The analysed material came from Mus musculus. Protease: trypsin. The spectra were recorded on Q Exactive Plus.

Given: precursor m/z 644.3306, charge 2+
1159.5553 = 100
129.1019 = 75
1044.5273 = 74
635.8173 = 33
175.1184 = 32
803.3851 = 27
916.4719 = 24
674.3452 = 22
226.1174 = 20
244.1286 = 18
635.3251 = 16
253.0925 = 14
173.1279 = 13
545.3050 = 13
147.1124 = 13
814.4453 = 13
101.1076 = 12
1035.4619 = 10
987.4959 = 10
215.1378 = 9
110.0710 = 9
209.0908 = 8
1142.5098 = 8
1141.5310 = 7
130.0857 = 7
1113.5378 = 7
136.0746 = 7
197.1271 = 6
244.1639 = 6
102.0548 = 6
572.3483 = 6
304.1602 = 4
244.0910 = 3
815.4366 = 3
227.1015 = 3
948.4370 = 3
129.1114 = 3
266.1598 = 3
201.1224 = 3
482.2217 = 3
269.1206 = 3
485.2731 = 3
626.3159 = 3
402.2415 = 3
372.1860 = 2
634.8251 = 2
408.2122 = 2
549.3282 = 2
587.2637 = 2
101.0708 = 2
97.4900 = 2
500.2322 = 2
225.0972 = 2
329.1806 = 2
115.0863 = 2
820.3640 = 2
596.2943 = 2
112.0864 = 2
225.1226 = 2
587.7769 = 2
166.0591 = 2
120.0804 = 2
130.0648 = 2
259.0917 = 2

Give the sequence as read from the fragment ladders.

The precursor appears at m/z 644.3306 with charge 2+; its neutral mass is 1286.647 Da.

The y series goes from the C-terminus, and its starting value is water plus a proton (19.018):
y1 175.1184: +156.1006 = R
y2 304.1602: +129.0418 = E
y4 545.3050: +241.1448 = a gap, perhaps L/I + Q
y5 674.3452: +129.0402 = E
y6 803.3851: +129.0399 = E
y7 916.4719: +113.0868 = L/I
y ion 1044.5273: +128.0554 = a gap, perhaps Q, or A + G
y ion 1159.5553: +115.0280 = D
Interval from the last y ion to the full peptide (MH+): 128.10 = K

b series, N-terminal residue first, counted from a proton (1.007):
b2 244.1286: +243.1213 = a gap, perhaps D + K, or R + S
b ion 372.1860: +128.0574 = a gap, perhaps Q, or A + G
b ion 485.2731: +113.0871 = L/I
b ion 1113.5378: +628.2647 = an unresolved gap
Gap from the last b ion to MH+ - H2O: 156.11 = R

These singly charged ions give only part of the sequence: KD(128.0574 Da)LEE(241.1448 Da)ER. L stands for leucine or isoleucine, which have the same mass.

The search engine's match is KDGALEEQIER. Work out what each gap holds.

128.0574: GA, 128.059 by calculation
241.1448: QI, 241.143 by calculation
The peptide's calculated mass is 1286.647 Da.

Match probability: 0.99
Identified fragments: 101.07 is Q immonium | 101.11 is a1+ | 102.05 is E immonium | 112.09 is R-NH3 immonium | 129.11 is R immonium | 175.12 is y1+ | 226.12 is b2-H2O+ | 227.10 is b2-NH3+ | 244.09 is internal DGA | 244.13 is b2+ | 259.09 is internal EE | 304.16 is y2+ | 372.19 is b4+ | 485.27 is b5+ | 500.23 is internal LEEQ | 545.31 is y4+ | 635.33 is prec-H2O++ | 635.82 is prec-NH3++ | 674.35 is y5+ | 803.39 is y6+ | 916.47 is y7+ | 1044.53 is y9+ | 1113.54 is b10+ | 1159.56 is y10+